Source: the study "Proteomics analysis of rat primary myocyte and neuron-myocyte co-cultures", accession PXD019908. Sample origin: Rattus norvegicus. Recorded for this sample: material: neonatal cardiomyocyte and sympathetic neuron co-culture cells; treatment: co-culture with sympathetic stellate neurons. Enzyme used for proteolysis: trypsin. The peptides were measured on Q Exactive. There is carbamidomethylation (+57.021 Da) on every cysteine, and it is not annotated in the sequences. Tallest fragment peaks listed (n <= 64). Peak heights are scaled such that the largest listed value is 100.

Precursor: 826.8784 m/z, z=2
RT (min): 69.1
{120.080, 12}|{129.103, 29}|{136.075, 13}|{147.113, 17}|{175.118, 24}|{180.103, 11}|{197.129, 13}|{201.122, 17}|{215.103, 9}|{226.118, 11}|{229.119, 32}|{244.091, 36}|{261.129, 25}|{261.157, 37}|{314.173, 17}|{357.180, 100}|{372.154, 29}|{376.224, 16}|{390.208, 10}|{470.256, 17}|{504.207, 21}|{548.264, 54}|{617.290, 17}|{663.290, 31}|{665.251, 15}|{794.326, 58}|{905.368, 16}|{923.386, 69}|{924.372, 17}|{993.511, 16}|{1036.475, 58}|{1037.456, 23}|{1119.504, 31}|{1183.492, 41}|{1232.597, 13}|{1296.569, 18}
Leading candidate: IDQLM[Oxidation]IEMDGTENK - 99%
Elemental formula: C67H113N17O27S2; Calculated mass: 1651.7433 Da; Cleavages seen: 10 of 13; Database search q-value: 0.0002; Order not fixed by the main ion series: I1-D2, G10-E12
Explained peaks:
147.11,y1
261.16,y2
548.26,y5
663.29,y6
794.33,y7
923.39,y8
1036.48,y9
1183.49,y10
1296.57,y11
229.12,b2
357.18,b3
470.26,b4
617.29,b5
129.10,y1-H2O
905.37,y8-H2O
201.12,a2
244.09,int. DQ
504.21,int. DQLM[Oxidation]